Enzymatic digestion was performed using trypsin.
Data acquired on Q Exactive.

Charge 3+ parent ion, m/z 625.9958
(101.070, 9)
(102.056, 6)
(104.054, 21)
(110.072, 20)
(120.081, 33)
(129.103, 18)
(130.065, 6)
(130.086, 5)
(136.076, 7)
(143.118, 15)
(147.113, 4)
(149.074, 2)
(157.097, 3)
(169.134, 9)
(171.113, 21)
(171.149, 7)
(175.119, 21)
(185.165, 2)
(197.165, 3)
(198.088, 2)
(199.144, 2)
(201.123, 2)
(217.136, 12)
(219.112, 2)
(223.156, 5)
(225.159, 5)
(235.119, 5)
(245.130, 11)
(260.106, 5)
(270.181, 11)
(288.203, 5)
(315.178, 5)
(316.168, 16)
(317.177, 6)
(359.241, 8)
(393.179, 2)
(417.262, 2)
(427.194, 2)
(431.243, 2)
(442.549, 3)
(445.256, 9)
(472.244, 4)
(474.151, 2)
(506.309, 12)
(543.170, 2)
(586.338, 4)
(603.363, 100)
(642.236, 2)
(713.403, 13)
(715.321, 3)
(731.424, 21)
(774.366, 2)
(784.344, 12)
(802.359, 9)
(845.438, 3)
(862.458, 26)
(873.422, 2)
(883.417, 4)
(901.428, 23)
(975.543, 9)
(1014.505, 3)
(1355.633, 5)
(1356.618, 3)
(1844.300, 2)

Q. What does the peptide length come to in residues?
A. It has 16 residues.

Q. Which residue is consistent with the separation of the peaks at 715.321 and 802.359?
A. The match is serine (S): gap 87.038, residue mass 87.032.

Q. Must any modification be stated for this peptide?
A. None.

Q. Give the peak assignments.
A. 175.119 = y1, 288.203 = y2, 359.241 = y3, 506.309 = y4, 603.363 = y5, 731.424 = y6, 862.458 = y7, 975.543 = y8, 472.244 = b4, 715.321 = b6, 802.359 = b7, 901.428 = b8, 1014.505 = b9, 586.338 = y5-NH3, 845.438 = y7-NH3, 225.159 = b2-NH3, 784.344 = b7-H2O, 883.417 = b8-H2O, 774.366 = a7, 217.136 = int(PF-CO), 219.112 = int(FA), 245.130 = int(PF), 260.106 = int(MQ), 316.168 = int(PFA), 101.070 = imm. Q, 102.056 = imm. E, 104.054 = imm. M, 120.081 = imm. F

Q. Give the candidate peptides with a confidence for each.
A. KIDDNESVLMQPFAIR, very high

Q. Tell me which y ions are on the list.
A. y1, y2, y3, y4, y5, y6, y7 and y8.

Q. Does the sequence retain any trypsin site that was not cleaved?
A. Total missed: 1 (after K1).

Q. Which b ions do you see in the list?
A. b4, b6, b7, b8 and b9.